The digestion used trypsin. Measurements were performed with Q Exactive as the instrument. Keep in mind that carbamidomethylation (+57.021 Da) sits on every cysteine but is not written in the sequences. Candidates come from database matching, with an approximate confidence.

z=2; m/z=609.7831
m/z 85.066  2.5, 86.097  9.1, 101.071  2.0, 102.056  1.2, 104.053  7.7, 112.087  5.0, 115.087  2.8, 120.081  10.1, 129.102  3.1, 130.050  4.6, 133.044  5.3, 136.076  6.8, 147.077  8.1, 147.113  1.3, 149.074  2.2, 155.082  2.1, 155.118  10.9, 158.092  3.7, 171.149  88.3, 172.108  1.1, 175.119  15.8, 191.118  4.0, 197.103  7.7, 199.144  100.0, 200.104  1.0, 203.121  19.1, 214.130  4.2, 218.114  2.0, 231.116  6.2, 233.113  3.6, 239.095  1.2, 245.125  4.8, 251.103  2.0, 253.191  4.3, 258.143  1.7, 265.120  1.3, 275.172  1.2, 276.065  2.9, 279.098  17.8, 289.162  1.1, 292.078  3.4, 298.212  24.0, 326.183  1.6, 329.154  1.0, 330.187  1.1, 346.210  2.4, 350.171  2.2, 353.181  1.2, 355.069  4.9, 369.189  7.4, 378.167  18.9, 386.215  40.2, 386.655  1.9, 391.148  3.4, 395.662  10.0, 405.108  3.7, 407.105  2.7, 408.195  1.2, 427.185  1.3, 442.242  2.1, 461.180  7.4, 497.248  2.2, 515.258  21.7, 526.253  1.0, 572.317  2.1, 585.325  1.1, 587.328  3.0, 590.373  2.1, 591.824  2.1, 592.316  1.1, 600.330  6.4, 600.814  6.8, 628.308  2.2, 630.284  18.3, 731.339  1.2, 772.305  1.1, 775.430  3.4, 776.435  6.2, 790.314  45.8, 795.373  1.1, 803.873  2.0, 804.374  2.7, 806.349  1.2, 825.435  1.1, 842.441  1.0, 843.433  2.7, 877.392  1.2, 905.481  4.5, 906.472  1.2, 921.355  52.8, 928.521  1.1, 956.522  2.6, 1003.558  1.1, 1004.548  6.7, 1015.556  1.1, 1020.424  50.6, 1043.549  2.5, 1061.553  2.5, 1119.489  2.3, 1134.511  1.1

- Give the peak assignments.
  - y1, 175.12
- y3, 289.16
- y4, 386.22
- y5, 515.26
- y6, 630.28
- y7, 790.31
- y7^2+, 395.66
- y8, 921.36
- y8^2+, 461.18
- y9, 1020.42
- y10, 1119.49
- b2, 199.14
- b3, 298.21
- y1-NH3, 158.09
- y4-NH3, 369.19
- y5-H2O, 497.25
- y7-H2O, 772.31
- y7-H2O^2+, 386.66
- a2, 171.15
- PG internal, 155.08
- VM-CO internal, 203.12
- VM internal, 231.12
- CD internal, 276.07
- MC internal, 292.08
- VVM internal, 330.19
- VMC internal, 391.15
- CDE internal, 405.11
- MCD internal, 407.11
- Imm-E, 102.06
- Imm-M, 104.05
- Imm-R-NH3, 112.09
- Imm-C(cam), 133.04

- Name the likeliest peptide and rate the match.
  1. VVVMCDEPGGR: 99%
Probable second peptide in the scan: GRVEGELTLSR [z=2] - b2 214.13, b4 442.24, b6 628.31, y7 775.43, b8 842.44